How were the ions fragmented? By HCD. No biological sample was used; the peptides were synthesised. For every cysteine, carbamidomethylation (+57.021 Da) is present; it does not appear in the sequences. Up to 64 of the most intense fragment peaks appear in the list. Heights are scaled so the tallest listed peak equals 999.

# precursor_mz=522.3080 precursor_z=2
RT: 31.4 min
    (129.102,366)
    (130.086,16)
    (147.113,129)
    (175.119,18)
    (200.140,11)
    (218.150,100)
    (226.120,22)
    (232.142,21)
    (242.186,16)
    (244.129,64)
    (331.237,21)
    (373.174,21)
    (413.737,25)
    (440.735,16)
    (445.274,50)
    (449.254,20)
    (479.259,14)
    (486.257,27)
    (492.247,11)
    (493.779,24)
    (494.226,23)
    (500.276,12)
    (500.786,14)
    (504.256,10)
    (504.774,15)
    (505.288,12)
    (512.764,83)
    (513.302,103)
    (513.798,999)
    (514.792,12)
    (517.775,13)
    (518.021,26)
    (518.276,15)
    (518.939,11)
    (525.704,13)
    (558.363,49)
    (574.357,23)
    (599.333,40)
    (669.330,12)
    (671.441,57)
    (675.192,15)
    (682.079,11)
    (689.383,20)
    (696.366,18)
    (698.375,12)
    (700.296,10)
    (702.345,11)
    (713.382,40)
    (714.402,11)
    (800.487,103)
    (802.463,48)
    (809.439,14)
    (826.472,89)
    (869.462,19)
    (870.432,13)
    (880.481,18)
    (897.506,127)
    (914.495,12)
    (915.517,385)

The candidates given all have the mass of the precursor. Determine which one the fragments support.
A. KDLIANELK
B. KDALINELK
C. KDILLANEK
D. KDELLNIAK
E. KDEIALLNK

KDELLNIAK, listed as D. Matching the b and y ions to the spectrum gives 6 for A, 6 for B, 6 for C, 17 for D and 10 for E.

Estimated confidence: almost certain, 99%
Peak annotations: 129.102 [y1-H2O]; 130.086 [y1-NH3]; 147.113 [y1]; 200.140 [y2-H2O]; 218.150 [y2]; 226.120 [b2-H2O]; 244.129 [b2]; 331.237 [y3]; 373.174 [b3]; 413.737 [b7^2+]; 440.735 [b8-NH3^2+]; 445.274 [y4]; 449.254 [b8^2+]; 486.257 [b4]; 513.302 [p-H2O^2+]; 513.798 [p-NH3^2+]; 558.363 [y5]; 599.333 [b5]; 671.441 [y6]; 696.366 [b6-NH3]; 713.382 [b6]; 800.487 [y7]; 809.439 [b7-NH3]; 826.472 [b7]; 880.481 [b8-NH3]; 897.506 [b8]; 915.517 [y8]